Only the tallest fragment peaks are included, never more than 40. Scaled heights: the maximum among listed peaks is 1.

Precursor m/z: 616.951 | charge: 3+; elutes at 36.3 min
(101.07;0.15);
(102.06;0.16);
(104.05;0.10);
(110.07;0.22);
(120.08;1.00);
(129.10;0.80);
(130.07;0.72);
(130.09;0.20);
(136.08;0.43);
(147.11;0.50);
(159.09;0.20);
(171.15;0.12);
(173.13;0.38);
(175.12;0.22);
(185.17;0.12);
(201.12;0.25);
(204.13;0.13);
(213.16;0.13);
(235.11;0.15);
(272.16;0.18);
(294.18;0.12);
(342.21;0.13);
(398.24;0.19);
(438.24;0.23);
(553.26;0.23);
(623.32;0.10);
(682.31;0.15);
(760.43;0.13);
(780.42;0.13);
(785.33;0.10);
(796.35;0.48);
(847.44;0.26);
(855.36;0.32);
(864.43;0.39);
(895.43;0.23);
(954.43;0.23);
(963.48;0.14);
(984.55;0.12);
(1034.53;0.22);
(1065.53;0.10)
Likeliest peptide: FDDDKYAVVNEDGSFK - confident, 99%
Modifications: none
Formula: C82H117N19O30
Share of listed intensity explained: 52%
Cleavages seen: 9 of 15
Taxon: Saccharomyces cerevisiae
Measured neutral mass: 1847.831 Da
Residues the ladder does not order: F1-Y6, G13-S14
Matched peaks: immonium E 102.06 | immonium F 120.08 | y1-18 129.10 | y1-17 130.09 | immonium Y 136.08 | y1 147.11 | a2 235.11 | y2 294.18 | y4 438.24 | y5 553.26 | y6 682.31 | y7 796.35 | b7 855.36 | y8 895.43 | b8 954.43 | y10 1065.53

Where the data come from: The sample derives from Saccharomyces cerevisiae. Recorded for this sample: material: mitochondria; genotype: wild type; method: Orbitrap Exploris 480, DDA positive mode. The digesting enzyme was trypsin. Fragmentation type: HCD.